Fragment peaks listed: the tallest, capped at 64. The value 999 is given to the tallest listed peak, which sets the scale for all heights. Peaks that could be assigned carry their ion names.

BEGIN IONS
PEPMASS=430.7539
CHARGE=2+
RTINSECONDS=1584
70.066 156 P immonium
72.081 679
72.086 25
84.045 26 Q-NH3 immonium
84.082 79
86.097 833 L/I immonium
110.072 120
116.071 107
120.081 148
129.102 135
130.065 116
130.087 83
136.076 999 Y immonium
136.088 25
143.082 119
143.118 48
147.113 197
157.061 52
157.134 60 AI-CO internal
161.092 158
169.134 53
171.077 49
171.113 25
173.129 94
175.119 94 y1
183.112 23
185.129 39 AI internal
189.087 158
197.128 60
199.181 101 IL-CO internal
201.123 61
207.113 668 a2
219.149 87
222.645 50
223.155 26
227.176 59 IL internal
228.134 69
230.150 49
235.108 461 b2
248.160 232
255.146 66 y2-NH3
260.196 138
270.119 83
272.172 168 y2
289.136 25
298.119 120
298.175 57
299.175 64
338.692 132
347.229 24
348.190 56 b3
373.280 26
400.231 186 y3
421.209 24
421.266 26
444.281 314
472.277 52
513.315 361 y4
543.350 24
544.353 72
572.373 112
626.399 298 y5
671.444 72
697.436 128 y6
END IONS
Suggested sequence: YAILQPR 99%
Modified residues: none | Bond coverage: 6 of 6 | Precursor neutral mass: 859.493 Da | Residues the ladder does not order: none

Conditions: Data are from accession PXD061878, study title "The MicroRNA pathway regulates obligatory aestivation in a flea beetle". Sample species: Psylliodes chrysocephalus. Conditions of this sample: material: whole body, adult females (pool of 4). For digestion, trypsin was used. The instrument in this experiment was Q Exactive; ions were fragmented by HCD.